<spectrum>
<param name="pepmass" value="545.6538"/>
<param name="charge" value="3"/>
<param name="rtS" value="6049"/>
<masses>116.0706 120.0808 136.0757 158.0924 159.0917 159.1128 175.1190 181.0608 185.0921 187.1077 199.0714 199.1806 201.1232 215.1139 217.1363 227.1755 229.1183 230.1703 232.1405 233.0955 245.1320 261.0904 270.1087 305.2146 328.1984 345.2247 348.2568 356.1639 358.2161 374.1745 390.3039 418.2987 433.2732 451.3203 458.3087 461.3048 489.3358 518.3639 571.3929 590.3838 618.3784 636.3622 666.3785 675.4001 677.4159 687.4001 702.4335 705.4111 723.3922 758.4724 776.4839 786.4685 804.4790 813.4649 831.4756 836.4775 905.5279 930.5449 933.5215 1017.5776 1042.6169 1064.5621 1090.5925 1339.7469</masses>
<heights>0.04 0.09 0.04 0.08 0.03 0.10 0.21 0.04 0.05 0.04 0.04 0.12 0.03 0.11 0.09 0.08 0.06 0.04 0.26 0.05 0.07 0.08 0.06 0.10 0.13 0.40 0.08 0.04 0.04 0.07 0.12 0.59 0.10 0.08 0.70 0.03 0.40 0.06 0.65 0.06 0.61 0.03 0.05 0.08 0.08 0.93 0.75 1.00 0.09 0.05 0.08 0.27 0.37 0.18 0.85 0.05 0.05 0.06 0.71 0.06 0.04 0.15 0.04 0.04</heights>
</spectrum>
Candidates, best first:
  (+304.21)-IAESVEMLILGR (0.99)
Chemical formula: C66[13C]7H128N16[15N]2O21S | Theoretical neutral mass: 1633.9398 Da | Intensity explained: 90% | Backbone bonds with an ion: 11 of 11 | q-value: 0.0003 | Source protein: Solute carrier family 2, facilitated glucose transporter member 3 (Slc2a3, Q07647) | Protein positions: 113-124 | Protein's organism: Rattus norvegicus | Residues the ladder does not order: none
Fragment assignments: 158.09 is y1-NH3+; 159.11 is SV-CO internal; 175.12 is y1+; 187.11 is SV internal; 199.18 is LI-CO internal; 201.12 is VE-CO internal; 215.11 is y2-NH3+; 217.14 is ML-CO internal; 227.18 is LI internal; 229.12 is VE internal; 232.14 is y2+; 233.10 is EM-CO internal; 245.13 is ML internal; 261.09 is EM internal; 305.21 is tag ion; 328.20 is y3-NH3+; 345.22 is y3+; 356.16 is EML-H2O internal; 358.22 is MLI internal; 374.17 is EML internal; 390.30 is a1+; 418.30 is b1+; 458.31 is y4+; 489.34 is b2+; 571.39 is y5+; 590.38 is a3+; 618.38 is b3+; 677.42 is a4+; 687.40 is b4-H2O+; 702.43 is y6+; 705.41 is b4+; 776.48 is a5+; 786.47 is b5-H2O+; 804.48 is b5+; 813.46 is y7-H2O+; 831.48 is y7+; 905.53 is a6+; 930.54 is y8+; 933.52 is b6+; 1017.58 is y9+; 1064.56 is b7+

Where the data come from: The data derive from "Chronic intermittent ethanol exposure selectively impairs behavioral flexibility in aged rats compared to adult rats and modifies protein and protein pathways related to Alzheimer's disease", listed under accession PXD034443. The sample material stems from Rattus norvegicus. The sample: material: hippocampus; time: aged (70 weeks old at start); tmt mix: ethanol gavage and water gavage rats; fraction: 13. The proteins were cleaved with trypsin. Mass spectrometer used: Q Exactive HF.